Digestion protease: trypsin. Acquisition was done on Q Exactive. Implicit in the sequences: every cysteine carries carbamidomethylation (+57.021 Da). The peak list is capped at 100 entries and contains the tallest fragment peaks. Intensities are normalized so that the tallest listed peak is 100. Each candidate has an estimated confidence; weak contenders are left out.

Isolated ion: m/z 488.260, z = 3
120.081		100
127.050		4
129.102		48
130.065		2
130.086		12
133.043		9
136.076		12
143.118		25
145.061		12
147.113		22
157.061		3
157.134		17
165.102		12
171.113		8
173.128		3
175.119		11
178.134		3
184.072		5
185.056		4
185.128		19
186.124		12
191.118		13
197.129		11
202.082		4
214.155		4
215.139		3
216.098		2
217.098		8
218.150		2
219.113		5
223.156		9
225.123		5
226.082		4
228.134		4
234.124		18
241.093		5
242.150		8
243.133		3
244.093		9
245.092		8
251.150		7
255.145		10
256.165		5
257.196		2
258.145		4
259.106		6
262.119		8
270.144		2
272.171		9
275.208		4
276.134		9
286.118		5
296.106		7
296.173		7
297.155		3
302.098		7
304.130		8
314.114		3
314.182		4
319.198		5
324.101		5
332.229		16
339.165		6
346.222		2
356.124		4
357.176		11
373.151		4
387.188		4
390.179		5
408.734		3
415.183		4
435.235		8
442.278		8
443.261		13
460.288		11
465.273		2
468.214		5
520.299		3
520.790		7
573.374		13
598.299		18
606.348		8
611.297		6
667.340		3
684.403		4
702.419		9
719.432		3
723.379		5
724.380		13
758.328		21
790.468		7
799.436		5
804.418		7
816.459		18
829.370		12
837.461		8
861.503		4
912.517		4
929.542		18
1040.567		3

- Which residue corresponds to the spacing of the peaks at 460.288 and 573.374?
  Observed difference: 113.086. Matching residue: leucine or isoleucine (L/I). Residue mass: 113.084.

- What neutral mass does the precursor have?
  1461.758 Da, which is the difference m/z − 1.00728 multiplied by 3.

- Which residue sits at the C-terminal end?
  Lysine, i.e. K.

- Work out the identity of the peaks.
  {"147.113": "y1 +K", "275.208": "y2 +K", "332.229": "y3 +G", "460.288": "y4 +Q", "573.374": "y5 +L", "702.419": "y6 +E", "816.459": "y7 +N", "408.734": "y7²⁺", "929.542": "y8 +L", "465.273": "y8²⁺", "145.061": "b2 +GS", "259.106": "b3 +N", "129.102": "y1-H2O", "130.086": "y1-NH3", "257.196": "y2-H2O", "442.278": "y4-H2O", "443.261": "y4-NH3", "684.403": "y6-H2O", "799.436": "y7-NH3", "912.517": "y8-NH3", "1040.567": "y9-NH3", "520.299": "y9-H2O²⁺", "520.790": "y9-NH3²⁺", "127.050": "b2-H2O", "241.093": "b3-H2O", "314.182": "internal-QGK", "339.165": "internal-LNE-H2O", "357.176": "internal-LNE", "390.179": "internal-NFQ", "120.081": "imm F"}

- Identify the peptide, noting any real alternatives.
  GSNFQLNELQGKK (0.99)
Probable co-eluting peptide: FACYYPR (2+, m/z 488.72): y1 175.119, b2 219.113, y2 272.171, y3 435.235, y4 598.299, y5 758.328, y6 829.370